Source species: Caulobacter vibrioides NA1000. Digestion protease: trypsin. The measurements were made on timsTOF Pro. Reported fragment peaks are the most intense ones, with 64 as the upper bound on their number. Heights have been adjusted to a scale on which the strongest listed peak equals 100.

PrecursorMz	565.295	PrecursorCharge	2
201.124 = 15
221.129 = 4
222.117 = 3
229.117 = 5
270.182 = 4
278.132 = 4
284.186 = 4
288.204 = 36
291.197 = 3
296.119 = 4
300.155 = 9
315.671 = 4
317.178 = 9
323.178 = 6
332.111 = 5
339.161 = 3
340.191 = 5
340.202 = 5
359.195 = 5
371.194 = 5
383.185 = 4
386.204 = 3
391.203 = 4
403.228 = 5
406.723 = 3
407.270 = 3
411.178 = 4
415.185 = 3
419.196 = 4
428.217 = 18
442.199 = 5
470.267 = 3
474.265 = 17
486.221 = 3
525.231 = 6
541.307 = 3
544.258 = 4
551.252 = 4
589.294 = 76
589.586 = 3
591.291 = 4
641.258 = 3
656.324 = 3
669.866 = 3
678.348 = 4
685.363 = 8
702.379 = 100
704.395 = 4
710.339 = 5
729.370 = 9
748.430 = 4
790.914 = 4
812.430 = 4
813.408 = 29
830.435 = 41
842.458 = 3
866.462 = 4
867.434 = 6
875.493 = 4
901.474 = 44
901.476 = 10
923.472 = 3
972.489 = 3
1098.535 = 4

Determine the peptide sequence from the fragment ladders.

The precursor m/z of 565.295 at charge 2+ translates to a neutral mass of 1128.575 Da.

y series, C-terminal end first, starting from the mass of water plus a proton (19.018):
y2 288.204: +269.186 = a mass that would fit L/I + R
y3 403.228: +115.024 = D
y4 474.265: +71.037 = A
y5 589.294: +115.029 = D
y6 702.379: +113.085 = L/I
y7 830.435: +128.056 = Q
y8 901.474: +71.039 = A
Final y -> MH+: 228.11 = a mass that would fit D + L/I, or E + V, or M + P

b series, N-terminal residue first, counted from a proton (1.007):
b2 229.117: +228.110 = a mass that would fit D + L/I, or E + V, or M + P
b3 300.155: +71.038 = A
b4 428.217: +128.062 = Q
b5 541.307: +113.090 = L/I
b6 656.324: +115.017 = D

These steps get as far as {228.110}AQLDAD{269.186}, leaving the gaps open. L stands for leucine or isoleucine, which have the same mass.

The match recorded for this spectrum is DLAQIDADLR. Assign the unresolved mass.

DL accounts for the 228.110 gap (calc. 228.111).
LR accounts for the 269.186 gap (calc. 269.185).
Whole peptide: calculated 1128.578 Da, measured 1128.575.

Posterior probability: 99%
What each peak is: y2 at 288.204; y3 at 403.228; y4 at 474.265; y5 at 589.294; y6 at 702.379; y7 at 830.435; y8 at 901.474; b2 at 229.117; b3 at 300.155; b4 at 428.217; b5 at 541.307; b6 at 656.324; y3-NH3 at 386.204; y7-H2O at 812.430; y7-NH3 at 813.408; y7-H2O++ at 406.723; b7-NH3 at 710.339; a2 at 201.124; int IDAD at 415.185